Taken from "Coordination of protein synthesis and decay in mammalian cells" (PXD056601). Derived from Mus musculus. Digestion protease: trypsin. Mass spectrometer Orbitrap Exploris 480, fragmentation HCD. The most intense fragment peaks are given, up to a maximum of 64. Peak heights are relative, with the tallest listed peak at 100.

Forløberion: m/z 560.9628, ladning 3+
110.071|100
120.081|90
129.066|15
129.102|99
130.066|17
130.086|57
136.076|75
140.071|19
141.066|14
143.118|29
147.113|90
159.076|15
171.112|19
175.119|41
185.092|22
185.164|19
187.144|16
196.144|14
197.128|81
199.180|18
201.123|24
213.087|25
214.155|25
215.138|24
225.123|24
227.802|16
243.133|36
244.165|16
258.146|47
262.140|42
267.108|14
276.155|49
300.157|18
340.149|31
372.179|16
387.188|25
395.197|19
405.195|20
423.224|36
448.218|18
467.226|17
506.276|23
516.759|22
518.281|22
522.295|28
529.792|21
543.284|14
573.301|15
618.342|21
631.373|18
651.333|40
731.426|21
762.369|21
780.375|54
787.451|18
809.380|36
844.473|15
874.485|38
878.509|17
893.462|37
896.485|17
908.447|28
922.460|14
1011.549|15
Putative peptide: QLDALEHSGVLLEEK [confident, 99%]
Mods: none
Elemental formula: C73H121N19O26
Error: -3.8 ppm
Matched intensity: 41%
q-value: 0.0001
Protein: MICAL-like protein 1 (Micall1, Q8BGT6)
Residues: 701-715
Protein's organism: Mus musculus
Neutral mass: 1679.867 Da
Interpreted peaks: 147.11 y1 | 276.16 y2 | 405.20 y3 | 518.28 y4 | 787.45 y7 | 874.49 y8 | 1011.55 y9 | 506.28 y9++ | 129.10 y1-H2O | 130.09 y1-NH3 | 258.15 y2-H2O | 130.07 y2-NH3++ | 387.19 y3-H2O | 225.12 b2-NH3 | 340.15 b3-NH3 | 395.20 b7-H2O++ | 467.23 b9-H2O++ | 516.76 b10-H2O++ | 573.30 b11-H2O++ | 214.16 a2 | 300.16 internal-LDA | 110.07 Imm-H